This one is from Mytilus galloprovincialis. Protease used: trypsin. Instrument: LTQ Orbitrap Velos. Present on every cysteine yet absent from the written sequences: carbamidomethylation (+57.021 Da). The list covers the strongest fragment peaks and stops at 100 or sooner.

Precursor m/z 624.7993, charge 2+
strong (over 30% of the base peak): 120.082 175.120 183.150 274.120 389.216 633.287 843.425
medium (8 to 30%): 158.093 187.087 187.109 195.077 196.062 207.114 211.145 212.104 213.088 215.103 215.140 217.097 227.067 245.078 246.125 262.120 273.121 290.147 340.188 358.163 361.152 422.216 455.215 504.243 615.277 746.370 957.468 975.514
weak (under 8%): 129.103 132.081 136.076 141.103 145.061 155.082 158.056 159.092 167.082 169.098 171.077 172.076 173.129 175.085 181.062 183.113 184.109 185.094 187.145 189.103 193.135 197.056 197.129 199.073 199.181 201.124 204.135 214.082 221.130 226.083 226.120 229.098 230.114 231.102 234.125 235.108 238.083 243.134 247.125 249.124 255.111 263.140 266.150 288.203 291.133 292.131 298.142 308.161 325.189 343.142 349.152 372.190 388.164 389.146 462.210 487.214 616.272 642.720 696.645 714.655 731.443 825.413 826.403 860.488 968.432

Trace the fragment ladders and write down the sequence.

Converting the precursor at m/z 624.7993 (2+) to neutral mass gives 1247.584 Da.

y series from the C-terminal end, starting value H2O + H+ (19.018):
y1 175.120: +156.102 = R
y2 290.147: +115.027 = D
y3 389.216: +99.069 = V
y4 504.243: +115.027 = D
y5 633.287: +129.044 = E
y6 746.370: +113.083 = L/I
y7 843.425: +97.055 = P
y8 957.468: +114.043 = N
Intact peptide (MH+) less the final y ion: 291.12 = a gap, perhaps Q + Y

b-ion ladder, read starting at the N-terminus, from a single proton (1.007):
b2 145.061: +144.054 = a gap, perhaps G + S
b3 292.131: +147.070 = F

From these steps alone: [144.054]FNPLEDVDR. Leu and Ile weigh the same, so both are written L.

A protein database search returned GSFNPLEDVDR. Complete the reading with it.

144.054: GS, 144.053 by calculation
Total: 1247.578 Da calculated, 1247.584 Da from the precursor.

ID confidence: 0.99
Labelled peaks:
m/z 843.425: y7
m/z 175.120: y1
m/z 120.082: F immonium
m/z 183.150: int. PL-CO
m/z 389.216: y3
m/z 633.287: y5
m/z 274.120: b3-H2O
m/z 262.120: int. FN
m/z 746.370: y6
m/z 211.145: int. PL
m/z 504.243: y4
m/z 217.097: int. SF-H2O
m/z 273.121: y2-NH3
m/z 207.114: int. SF-CO
m/z 245.078: int. ED
m/z 455.215: int. PLED
m/z 187.109: int. DV-CO
m/z 422.216: y7^2
m/z 158.093: y1-NH3
m/z 957.468: y8
m/z 358.163: int. LED
m/z 212.104: int. NP
m/z 290.147: y2
m/z 215.103: int. DV
m/z 215.140: int. LE-CO
m/z 615.277: y5-H2O
m/z 340.188: int. PLE
m/z 227.067: int. ED-H2O
m/z 243.134: int. LE
m/z 234.125: int. FN-CO
m/z 235.108: int. SF
m/z 826.403: y7-NH3
m/z 825.413: y7-H2O
m/z 184.109: int. NP-CO
m/z 389.146: b4-NH3
m/z 372.190: y3-NH3
m/z 487.214: y4-NH3
m/z 349.152: int. SFN
m/z 292.131: b3
m/z 388.164: b4-H2O
m/z 145.061: b2
m/z 325.189: int. NPL